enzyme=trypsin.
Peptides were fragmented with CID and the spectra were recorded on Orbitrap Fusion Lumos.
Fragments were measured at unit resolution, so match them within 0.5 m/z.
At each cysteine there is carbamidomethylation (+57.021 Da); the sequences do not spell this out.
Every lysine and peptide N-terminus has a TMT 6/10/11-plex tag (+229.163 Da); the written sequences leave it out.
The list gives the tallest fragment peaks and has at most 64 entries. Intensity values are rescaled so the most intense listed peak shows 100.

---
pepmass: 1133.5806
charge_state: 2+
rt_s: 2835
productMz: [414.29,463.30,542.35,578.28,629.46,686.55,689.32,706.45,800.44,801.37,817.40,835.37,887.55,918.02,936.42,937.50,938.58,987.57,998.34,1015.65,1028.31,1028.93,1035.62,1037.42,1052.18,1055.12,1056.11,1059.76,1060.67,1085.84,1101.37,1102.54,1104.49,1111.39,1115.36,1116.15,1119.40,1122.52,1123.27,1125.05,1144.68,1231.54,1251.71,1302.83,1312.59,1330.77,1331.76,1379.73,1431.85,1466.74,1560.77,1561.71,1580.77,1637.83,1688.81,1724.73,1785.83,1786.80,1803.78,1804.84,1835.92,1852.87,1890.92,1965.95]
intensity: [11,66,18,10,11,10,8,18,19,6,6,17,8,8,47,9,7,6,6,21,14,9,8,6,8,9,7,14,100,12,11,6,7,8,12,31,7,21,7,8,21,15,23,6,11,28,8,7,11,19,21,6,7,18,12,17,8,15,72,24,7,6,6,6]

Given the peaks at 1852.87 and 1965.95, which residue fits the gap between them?
The gap is 113.08, which matches leucine or isoleucine (L/I), residue mass 113.08.

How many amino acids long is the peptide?
17 residues.

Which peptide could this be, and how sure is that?
ALQSGNSQESVTEQDSK
ID confidence: confident

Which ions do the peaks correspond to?
| m/z | ion |
|---|---|
| 414.29 | b2 |
| 463.30 | y2 |
| 542.35 | b3 |
| 578.28 | y3 |
| 629.46 | b4 |
| 686.55 | b5 |
| 689.32 | y4-NH3 |
| 706.45 | y4 |
| 800.44 | b6 |
| 801.37 | b6 iso1 |
| 817.40 | y5-H2O |
| 835.37 | y5 |
| 887.55 | b7 |
| 918.02 | y15-H2O++ |
| 936.42 | y6 |
| 937.50 | y6 iso1 |
| 987.57 | a8 |
| 998.34 | b8-NH3 |
| 1015.65 | b8 |
| 1035.62 | y7 |
| 1104.49 | y8-H2O |
| 1122.52 | y8 |
| 1144.68 | b9 |
| 1231.54 | b10 |
| 1251.71 | y9 |
| 1312.59 | b11-H2O |
| 1330.77 | b11 |
| 1331.76 | b11 iso1 |
| 1379.73 | y10 |
| 1431.85 | b12 |
| 1466.74 | y11 |
| 1560.77 | b13 |
| 1561.71 | b13 iso1 |
| 1580.77 | y12 |
| 1637.83 | y13 |
| 1688.81 | b14 |
| 1724.73 | y14 |
| 1785.83 | b15-H2O |
| 1786.80 | b15-NH3 |
| 1803.78 | b15 |
| 1804.84 | b15 iso1 |
| 1835.92 | y15-NH3 |
| 1852.87 | y15 |
| 1890.92 | b16 |
| 1965.95 | y16 |

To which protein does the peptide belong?
Immunoglobulin kappa constant (IGKC, P01834), residues 46 to 62; it is shared, with other genes numbering 1.

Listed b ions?
b2, b3, b4, b5, b6, b7, b8, b9, b10, b11, b12, b13, b14, b15 and b16.

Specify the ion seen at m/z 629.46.
For m/z 629.46, the assignment is b4: the first 4 residues (ALQS), charge 1+.